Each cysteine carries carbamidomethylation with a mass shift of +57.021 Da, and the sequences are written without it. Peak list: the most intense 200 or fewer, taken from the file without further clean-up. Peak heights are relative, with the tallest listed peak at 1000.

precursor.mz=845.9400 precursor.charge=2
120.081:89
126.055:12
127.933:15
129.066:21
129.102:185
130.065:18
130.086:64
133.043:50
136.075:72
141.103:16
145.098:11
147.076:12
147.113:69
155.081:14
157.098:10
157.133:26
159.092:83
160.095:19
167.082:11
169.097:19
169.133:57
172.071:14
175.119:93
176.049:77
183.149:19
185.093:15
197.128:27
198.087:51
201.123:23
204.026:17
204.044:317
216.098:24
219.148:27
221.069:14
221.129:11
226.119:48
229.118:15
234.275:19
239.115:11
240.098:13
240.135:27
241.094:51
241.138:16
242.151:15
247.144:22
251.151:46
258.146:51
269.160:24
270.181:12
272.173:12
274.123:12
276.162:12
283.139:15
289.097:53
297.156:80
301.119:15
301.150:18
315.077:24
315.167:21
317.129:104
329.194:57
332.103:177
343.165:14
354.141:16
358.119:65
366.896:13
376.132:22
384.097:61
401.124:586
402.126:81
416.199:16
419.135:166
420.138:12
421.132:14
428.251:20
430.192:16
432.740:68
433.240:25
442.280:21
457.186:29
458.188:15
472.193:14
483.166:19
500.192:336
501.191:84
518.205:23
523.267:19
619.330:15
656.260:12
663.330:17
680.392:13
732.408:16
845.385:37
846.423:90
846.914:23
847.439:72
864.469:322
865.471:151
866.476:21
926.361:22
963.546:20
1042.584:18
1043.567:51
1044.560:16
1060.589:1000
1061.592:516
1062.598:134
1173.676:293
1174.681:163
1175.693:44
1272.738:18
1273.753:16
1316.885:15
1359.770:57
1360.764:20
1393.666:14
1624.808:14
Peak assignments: 133.043 immonium C(cam), 155.081 int GP, 157.098 int PS-CO, 167.082 int PS-H2O, 169.133 int PV-CO, 175.119 y1, 176.049 a1, 185.093 int PS, 197.128 int PV, 198.087 int QS-H2O, 204.044 b1, 216.098 int QS, 239.115 int TH, 251.151 int HI, 272.173 y2, 297.156 int QSV-H2O, 315.077 b2-NH3, 315.167 int QSV, 329.194 y3, 332.103 b2, 401.124 b3-H2O, 402.126 b3-H2O+i, 419.135 b3, 420.138 b3+i, 428.251 int QSVL, 432.740 y8(2+), 433.240 y8(2+)+i, 442.280 y4, 500.192 b4-H2O, 518.205 b4, 680.392 y6, 864.469 y8, 865.471 y8+i, 866.476 y8+2i, 963.546 y9, 1042.584 y10-H2O, 1043.567 y10-NH3, 1060.589 y10, 1061.592 y10+i, 1062.598 y10+2i, 1173.676 y11, 1174.681 y11+i, 1175.693 y11+2i, 1272.738 y12, 1359.770 y13, 1360.764 y13+i
Putative peptide: [Carbamyl]-CQSVLPVPSTHIGPR
Conf.: near certain
Modifications: carbamylation on the N-terminus; Calculated mass: 1689.8621 Da; Matched intensity: 71%; Cleavages seen: 12 of 14; Species: Homo sapiens; Measured neutral mass: 1689.865 Da; Residues the ladder does not order: P8-S9, T10-H11

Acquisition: Sample origin: Homo sapiens. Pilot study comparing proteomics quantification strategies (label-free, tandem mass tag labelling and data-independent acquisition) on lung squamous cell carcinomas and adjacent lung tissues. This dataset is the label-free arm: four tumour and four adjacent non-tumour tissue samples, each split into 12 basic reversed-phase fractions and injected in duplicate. Sample details: material: lung tissue; clinical group: adjacent non-tumor lung; method: label-free LC-MS/MS, Q Exactive, basic reversed-phase fractionation; fraction: bRPLC fraction 12. Enzyme used for proteolysis: trypsin. Fragmentation by HCD.